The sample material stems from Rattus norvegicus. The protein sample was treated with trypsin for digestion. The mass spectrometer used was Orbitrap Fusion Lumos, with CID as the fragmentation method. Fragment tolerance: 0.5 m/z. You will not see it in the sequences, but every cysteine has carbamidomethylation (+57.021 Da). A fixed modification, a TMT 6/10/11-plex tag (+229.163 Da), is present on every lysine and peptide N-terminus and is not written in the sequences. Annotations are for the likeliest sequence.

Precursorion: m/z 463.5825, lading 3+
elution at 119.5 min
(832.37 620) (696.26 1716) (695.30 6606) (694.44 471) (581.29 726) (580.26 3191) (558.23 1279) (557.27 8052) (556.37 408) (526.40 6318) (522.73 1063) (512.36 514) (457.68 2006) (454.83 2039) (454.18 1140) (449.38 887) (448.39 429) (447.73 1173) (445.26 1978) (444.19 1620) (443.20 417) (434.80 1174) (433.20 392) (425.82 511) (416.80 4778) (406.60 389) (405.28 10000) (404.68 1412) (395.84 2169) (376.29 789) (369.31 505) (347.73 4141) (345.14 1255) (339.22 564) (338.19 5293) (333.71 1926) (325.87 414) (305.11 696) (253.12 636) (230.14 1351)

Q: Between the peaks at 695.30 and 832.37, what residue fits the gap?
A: The gap equals 137.07 and corresponds to histidine (H), which has a residue mass of 137.06.

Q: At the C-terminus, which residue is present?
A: R, arginine.

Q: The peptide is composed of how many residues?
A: Residues: 9.

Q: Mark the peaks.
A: 338.19: y2 +YR, 580.26: y4 +IE, 695.30: y5 +D, 832.37: y6 +H, 416.80: y6 2+, 522.73: y8 2+ +VL, 345.14: b1 +D, 444.19: b2 +V, 557.27: b3 +L, 694.44: b4 +H, 347.73: b4 2+, 405.28: b5 2+ +D, 526.40: b7 2+ +IE, 457.68: parent-H2O 3+, 558.23: b3 iso1, 581.29: y4 iso1, 696.26: y5 iso1

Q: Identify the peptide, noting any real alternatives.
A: DVLHDIEYR
Est. probability: 0.99

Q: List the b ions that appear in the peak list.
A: b1, b2, b3, b4, b5 and b7.

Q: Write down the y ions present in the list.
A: y2, y4, y5, y6 and y8.

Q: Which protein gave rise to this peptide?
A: StAR-related lipid transfer domain containing 10 (Stard10, Q5BJN1), residues 159 to 167.